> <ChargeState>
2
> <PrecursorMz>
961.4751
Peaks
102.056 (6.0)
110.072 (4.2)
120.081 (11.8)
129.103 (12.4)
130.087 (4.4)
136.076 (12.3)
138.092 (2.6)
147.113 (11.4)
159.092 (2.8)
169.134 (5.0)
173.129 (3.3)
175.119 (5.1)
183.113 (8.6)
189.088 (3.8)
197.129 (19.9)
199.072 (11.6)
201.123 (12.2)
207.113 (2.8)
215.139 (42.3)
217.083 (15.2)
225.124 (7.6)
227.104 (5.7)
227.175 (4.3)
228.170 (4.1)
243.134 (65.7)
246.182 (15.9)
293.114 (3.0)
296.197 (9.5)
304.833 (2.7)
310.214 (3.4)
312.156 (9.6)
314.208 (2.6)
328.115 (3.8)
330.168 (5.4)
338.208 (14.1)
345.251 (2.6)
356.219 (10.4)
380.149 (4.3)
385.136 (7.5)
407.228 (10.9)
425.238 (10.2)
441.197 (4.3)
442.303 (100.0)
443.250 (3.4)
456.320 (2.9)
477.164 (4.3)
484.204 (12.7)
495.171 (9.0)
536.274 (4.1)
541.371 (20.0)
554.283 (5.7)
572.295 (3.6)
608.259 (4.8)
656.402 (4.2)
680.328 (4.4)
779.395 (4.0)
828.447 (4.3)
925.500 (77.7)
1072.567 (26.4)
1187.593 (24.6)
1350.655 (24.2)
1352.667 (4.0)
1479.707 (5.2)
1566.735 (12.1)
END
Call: unassigned
Neutral mass: 1920.936 Da

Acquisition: Source organism: Bacillus subtilis subsp. subtilis str. 168. Sample conditions: strain: 168. Enzyme used for proteolysis: trypsin. The instrument in this experiment was Q Exactive.